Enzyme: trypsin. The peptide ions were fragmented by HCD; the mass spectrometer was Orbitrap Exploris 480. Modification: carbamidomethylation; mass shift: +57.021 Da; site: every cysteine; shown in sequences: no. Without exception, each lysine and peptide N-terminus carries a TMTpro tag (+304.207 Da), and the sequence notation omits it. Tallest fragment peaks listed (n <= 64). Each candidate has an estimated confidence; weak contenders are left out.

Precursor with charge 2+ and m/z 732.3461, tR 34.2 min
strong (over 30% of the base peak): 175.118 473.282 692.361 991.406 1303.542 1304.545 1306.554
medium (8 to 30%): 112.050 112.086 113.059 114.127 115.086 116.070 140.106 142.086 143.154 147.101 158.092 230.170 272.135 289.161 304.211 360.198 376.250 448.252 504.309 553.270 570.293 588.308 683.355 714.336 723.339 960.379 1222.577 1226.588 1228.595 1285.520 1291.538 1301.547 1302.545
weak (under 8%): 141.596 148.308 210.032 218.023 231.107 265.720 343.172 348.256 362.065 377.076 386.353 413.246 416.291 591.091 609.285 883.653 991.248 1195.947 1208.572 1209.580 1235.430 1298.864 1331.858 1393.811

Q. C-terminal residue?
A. Arginine (R)

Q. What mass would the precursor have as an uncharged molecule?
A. Using (m/z − 1.00728) × 2, the mass is 1462.678 Da.

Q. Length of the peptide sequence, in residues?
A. 9 residues.

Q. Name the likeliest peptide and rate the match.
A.
1. AQY[Phospho]EDIANR [99%]

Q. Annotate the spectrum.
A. 175.118 -> y1, 289.161 -> y2, 360.198 -> y3, 473.282 -> y4, 588.308 -> y5, 960.379 -> y7, 376.250 -> b1, 504.309 -> b2, 991.406 -> b5, 158.092 -> y1-17, 272.135 -> y2-17, 343.172 -> y3-17, 570.293 -> y5-18, 348.256 -> a1, 683.355 -> p-98(2+), 723.339 -> p-18(2+), 112.086 -> imm R-17

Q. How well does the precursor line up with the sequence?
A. Theoretical m/z 732.3462; mass error -0.1 ppm.

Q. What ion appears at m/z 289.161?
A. The annotation at m/z 289.161 is y2, which stands for the last 2 residues (NR), charge 1+.

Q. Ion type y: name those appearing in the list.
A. y1, y2, y3, y4, y5 and y7.